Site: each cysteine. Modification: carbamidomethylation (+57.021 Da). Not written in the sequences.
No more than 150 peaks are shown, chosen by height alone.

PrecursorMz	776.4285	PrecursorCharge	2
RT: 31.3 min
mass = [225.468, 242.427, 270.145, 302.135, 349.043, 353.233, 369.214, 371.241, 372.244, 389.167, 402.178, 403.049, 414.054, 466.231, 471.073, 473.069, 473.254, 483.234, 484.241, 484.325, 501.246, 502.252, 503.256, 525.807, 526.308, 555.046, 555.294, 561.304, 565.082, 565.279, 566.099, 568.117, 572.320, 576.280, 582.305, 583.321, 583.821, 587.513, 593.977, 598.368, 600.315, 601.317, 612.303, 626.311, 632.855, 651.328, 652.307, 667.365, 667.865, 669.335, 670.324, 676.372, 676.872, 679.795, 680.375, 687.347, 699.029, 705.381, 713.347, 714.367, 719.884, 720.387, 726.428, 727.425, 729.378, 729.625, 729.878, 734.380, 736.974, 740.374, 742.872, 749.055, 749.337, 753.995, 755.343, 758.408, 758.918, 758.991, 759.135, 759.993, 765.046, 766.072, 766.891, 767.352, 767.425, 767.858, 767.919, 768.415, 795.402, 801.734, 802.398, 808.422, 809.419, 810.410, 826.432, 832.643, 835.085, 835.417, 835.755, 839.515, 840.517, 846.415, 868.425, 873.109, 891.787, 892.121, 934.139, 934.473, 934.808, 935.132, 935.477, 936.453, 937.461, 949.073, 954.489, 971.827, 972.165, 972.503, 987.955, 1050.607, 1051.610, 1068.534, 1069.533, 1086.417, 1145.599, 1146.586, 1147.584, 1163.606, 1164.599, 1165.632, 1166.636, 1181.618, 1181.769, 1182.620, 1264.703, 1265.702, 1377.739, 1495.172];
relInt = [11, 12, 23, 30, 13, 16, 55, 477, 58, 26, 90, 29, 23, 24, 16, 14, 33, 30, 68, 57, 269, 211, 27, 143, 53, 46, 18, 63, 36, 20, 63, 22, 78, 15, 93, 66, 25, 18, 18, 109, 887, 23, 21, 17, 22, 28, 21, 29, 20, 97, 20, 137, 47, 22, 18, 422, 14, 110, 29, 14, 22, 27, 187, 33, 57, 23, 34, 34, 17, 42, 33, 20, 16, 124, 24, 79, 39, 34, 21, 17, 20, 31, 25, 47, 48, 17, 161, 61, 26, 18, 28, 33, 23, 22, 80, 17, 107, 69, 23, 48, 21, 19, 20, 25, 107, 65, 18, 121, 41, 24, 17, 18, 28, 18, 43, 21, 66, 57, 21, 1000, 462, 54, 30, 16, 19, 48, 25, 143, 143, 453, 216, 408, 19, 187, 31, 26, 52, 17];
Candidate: LSSVDPNLQNIPVR - 0.99
PTMs: none | Precursor mass error: +0.5 ppm | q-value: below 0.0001 | Neutral mass: 1550.842 Da | Stretches of unproven order: P6-N7, P12-V13
Peak assignments: [(270.15, "b(3)-H2O"), (302.14, "internal-SVD"), (353.23, "y(3)-H2O"), (369.21, "b(4)-H2O"), (371.24, "y(3)"), (372.24, "y(3) M+1"), (389.17, "internal-SSVD"), (484.24, "b(5)-H2O"), (484.33, "y(4)"), (525.81, "y(9)++"), (526.31, "y(9)++ M+1"), (583.32, "y(10)++"), (583.82, "y(10)++ M+1"), (598.37, "y(5)"), (632.86, "y(11)++"), (667.37, "y(12)-H2O++"), (667.87, "y(12)-H2O++ M+1"), (676.37, "y(12)++"), (676.87, "y(12)++ M+1"), (680.38, "internal-PNLQNI"), (713.35, "b(7)"), (719.88, "y(13)++"), (720.39, "y(13)++ M+1"), (726.43, "y(6)"), (727.43, "y(6) M+1"), (767.43, "prec-H2O++"), (767.92, "prec-NH3++"), (768.42, "prec-NH3++ M+1"), (808.42, "b(8)-H2O"), (809.42, "b(8)-H2O M+1"), (826.43, "b(8)"), (839.52, "y(7)"), (840.52, "y(7) M+1"), (937.46, "b(9)-NH3"), (954.49, "b(9)"), (1050.61, "y(9)"), (1051.61, "y(9) M+1"), (1068.53, "b(10)"), (1069.53, "b(10) M+1"), (1163.61, "b(11)-H2O"), (1164.60, "b(11)-H2O M+1"), (1165.63, "y(10)"), (1166.64, "y(10) M+1"), (1181.62, "b(11)"), (1182.62, "b(11) M+1"), (1264.70, "y(11)"), (1265.70, "y(11) M+1"), (1377.74, "b(13)")]

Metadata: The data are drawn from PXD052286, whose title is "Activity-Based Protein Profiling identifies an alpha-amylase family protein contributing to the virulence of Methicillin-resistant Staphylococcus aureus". Taxonomy: Staphylococcus aureus. Recorded for this sample: strain: USA300 JE2; material: cells; medium: tryptic soy agar with 100 mM MgCl2; time: 24 h growth; extract: streptavidin enrichment of probe-labelled proteins. The sample was digested using trypsin. Instrument used: LTQ Orbitrap. Fragmentation used: CID.